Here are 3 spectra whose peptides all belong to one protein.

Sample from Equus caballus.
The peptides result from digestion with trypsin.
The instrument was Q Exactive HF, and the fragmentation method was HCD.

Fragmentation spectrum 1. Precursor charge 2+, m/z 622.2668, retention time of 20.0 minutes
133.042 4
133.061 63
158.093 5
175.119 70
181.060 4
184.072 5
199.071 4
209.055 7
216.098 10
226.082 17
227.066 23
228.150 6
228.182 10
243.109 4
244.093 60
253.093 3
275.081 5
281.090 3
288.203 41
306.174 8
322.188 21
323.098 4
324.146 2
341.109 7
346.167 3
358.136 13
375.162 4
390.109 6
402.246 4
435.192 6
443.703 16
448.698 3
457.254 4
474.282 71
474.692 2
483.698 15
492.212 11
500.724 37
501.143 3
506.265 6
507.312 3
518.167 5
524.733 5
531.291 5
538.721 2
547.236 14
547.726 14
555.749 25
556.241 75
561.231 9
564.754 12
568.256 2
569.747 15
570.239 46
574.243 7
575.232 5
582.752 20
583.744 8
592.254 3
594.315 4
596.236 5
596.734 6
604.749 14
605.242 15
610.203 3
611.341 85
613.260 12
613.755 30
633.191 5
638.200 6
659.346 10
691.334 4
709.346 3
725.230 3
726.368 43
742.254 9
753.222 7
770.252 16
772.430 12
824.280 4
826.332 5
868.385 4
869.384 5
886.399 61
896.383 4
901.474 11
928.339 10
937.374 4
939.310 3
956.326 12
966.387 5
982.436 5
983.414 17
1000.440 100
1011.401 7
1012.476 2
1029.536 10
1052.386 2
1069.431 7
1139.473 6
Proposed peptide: DQNC[Carbamidomethyl]DHWIR
Match probability: 99%
Peak annotations: {"y1": 175.12, "y2": 288.20, "y3": 474.28, "y4": 611.34, "y4++": 306.17, "y5": 726.37, "y6": 886.40, "y6++": 443.70, "y7": 1000.44, "y7++": 500.72, "y8++": 564.75, "b2": 244.09, "b3": 358.14, "b4": 518.17, "b5": 633.19, "b6": 770.25, "b7": 956.33, "y1-NH3": 158.09, "y3-NH3": 457.25, "y4-NH3": 594.32, "y5-NH3": 709.35, "y6-H2O": 868.39, "y6-NH3++": 435.19, "y7-H2O": 982.44, "y7-NH3": 983.41, "y7-NH3++": 492.21, "y8-H2O++": 555.75, "y8-NH3++": 556.24, "b2-H2O": 226.08, "b2-NH3": 227.07, "b3-NH3": 341.11, "b4-NH3": 501.14, "b6-NH3": 753.22, "b7-NH3": 939.31, "b8-NH3": 1052.39, "a2": 216.10, "a6": 742.25, "a7": 928.34, "prec-H2O++": 613.26, "prec-NH3++": 613.76, "internal QN": 243.11, "internal DH": 253.09, "internal NC[Carbamidomethyl]": 275.08, "internal HW": 324.15, "internal NC[Carbamidomethyl]D": 390.11, "imm(C(cam))": 133.04}

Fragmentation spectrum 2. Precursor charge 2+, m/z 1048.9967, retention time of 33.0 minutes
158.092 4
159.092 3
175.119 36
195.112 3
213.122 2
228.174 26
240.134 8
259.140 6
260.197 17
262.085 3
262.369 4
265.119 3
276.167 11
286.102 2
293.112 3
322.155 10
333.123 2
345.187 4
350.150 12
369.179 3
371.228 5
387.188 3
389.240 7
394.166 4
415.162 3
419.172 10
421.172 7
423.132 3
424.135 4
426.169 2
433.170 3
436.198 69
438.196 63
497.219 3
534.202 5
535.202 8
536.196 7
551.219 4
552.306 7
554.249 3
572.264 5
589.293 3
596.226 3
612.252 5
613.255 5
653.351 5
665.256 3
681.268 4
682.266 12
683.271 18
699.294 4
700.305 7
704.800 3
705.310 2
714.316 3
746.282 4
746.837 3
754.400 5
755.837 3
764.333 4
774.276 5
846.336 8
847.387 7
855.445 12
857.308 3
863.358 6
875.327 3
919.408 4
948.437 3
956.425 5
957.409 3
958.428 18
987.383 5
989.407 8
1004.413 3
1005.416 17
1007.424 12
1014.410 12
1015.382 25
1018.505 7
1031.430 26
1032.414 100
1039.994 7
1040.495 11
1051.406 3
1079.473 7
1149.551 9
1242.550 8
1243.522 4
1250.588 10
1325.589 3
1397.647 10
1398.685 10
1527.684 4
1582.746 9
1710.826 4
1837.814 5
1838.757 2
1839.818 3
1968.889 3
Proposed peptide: KEEQGQFTMYTTTYELK
Match probability: 99%
Peak annotations: {"y2": 260.20, "y3": 389.24, "y4": 552.31, "y5": 653.35, "y6": 754.40, "y7": 855.45, "y8": 1018.51, "y9": 1149.55, "y10": 1250.59, "y11": 1397.65, "y13": 1582.75, "y14": 1710.83, "y15": 1839.82, "y16": 1968.89, "b3": 387.19, "b5": 572.26, "b7": 847.39, "b8": 948.44, "b9": 1079.47, "b10": 1242.55, "b15": 1837.81, "b15++": 919.41, "y3-H2O": 371.23, "b2-H2O": 240.13, "b3-H2O": 369.18, "b5-H2O": 554.25, "b10-NH3++": 613.26, "b11-H2O": 1325.59, "b12-NH3++": 714.32, "b13-H2O": 1527.68, "b13-H2O++": 764.33, "prec-H2O++": 1039.99, "prec-NH3++": 1040.50}

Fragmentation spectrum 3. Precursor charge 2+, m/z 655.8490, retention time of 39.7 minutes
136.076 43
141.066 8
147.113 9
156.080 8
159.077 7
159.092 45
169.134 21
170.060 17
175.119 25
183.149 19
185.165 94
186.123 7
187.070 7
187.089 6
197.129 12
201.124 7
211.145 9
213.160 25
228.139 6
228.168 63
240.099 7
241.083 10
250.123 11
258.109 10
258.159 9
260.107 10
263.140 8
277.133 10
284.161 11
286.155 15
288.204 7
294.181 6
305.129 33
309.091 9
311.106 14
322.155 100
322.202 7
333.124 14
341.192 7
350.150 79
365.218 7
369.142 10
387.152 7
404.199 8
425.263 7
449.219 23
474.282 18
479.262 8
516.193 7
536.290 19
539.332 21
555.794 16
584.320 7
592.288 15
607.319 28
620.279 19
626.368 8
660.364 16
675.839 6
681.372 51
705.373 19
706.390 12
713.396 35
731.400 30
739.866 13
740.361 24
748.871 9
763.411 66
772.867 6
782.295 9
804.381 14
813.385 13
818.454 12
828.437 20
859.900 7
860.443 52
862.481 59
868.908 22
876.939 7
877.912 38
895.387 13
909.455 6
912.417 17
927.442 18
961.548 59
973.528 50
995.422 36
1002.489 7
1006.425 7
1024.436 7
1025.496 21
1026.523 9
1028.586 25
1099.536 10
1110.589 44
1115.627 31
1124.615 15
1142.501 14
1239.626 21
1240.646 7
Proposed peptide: WYVVGVAGNAFK
Match probability: 99%
Peak annotations: {"y1": 147.11, "y2": 294.18, "y3": 365.22, "y4": 479.26, "y6": 607.32, "y7": 706.39, "y8": 763.41, "y9": 862.48, "y10": 961.55, "y11": 1124.62, "b2": 350.15, "b3": 449.22, "a2": 322.16, "imm(Y)": 136.08, "imm(W)": 159.09}
Another precursor seems to contribute: RFDGSGPYDFLSSPPLGR/3 at m/z 656.66, with y1 175.12, y5 539.33, b6 620.28, y7 713.40, b9 995.42

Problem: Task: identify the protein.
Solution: Lipocalin 2 (LCN2, A0A9L0SLH9).

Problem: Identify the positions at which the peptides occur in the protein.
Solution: WYVVGVAGNAFK (159-170), KEEQGQFTMYTTTYELK (171-187), DQNCDHWIR (201-209).

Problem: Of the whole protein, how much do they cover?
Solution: They cover 12% of the protein, 38 of its 307 residues.